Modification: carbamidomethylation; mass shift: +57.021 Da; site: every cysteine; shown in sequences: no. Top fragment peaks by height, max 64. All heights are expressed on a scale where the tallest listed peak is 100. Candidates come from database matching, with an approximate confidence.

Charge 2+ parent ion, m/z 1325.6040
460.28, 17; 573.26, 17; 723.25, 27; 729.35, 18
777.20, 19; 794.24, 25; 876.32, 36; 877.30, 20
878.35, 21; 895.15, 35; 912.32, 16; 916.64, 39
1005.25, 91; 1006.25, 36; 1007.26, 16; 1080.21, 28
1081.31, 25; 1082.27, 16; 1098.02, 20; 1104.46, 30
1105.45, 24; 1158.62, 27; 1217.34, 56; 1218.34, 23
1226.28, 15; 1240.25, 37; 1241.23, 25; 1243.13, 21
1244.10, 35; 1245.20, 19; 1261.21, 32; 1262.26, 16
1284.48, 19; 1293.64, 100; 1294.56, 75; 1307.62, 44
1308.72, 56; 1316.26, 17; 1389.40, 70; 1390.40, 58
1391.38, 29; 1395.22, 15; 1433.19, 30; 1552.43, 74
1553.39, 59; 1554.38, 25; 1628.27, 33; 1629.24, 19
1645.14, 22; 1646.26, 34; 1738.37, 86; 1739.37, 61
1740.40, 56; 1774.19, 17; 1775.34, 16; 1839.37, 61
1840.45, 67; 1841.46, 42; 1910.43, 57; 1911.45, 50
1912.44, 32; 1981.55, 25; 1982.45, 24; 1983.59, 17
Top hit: GNYGYNAATGEYGDLVEM[+15.9949]GVLDPTK
Confidence: secure
Other possibilities: none found
Modified residues: oxidation on M18 | Elemental formula: C115H172N28O42S | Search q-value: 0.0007
Marked peaks: 1005.25 y9 | 1738.37 y16 | 1552.43 y14 | 1389.40 y13 | 1840.45 y17 iso1 | 1839.37 y17 | 1739.37 y16 iso1 | 1553.39 y14 iso1 | 1390.40 y13 iso1 | 1910.43 y18 | 1217.34 y11 | 1911.45 y18 iso1 | 1240.25 y23++ | 1006.25 y9 iso1 | 876.32 y8 | 895.15 b9-NH3 | 1261.21 b12 | 1433.19 b14 | 1104.46 y10 | 1080.21 b11-H2O | 1158.62 y22++ | 1981.55 y19 | 1982.45 y19 iso1 | 1105.45 y10 iso1 | 1218.34 y11 iso1 | 1243.13 b12-H2O | 877.30 y8 iso1 | 1098.02 b11 | 729.35 y7 | 573.26 y5 | 1316.26 prec-H2O++ | 912.32 b9 | 1262.26 b12 iso1

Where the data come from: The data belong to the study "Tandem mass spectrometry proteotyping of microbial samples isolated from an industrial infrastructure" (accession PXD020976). Cleavage enzyme: trypsin. The instrument used was LTQ Orbitrap. Fragment masses are of low resolution, good to about 0.5 m/z.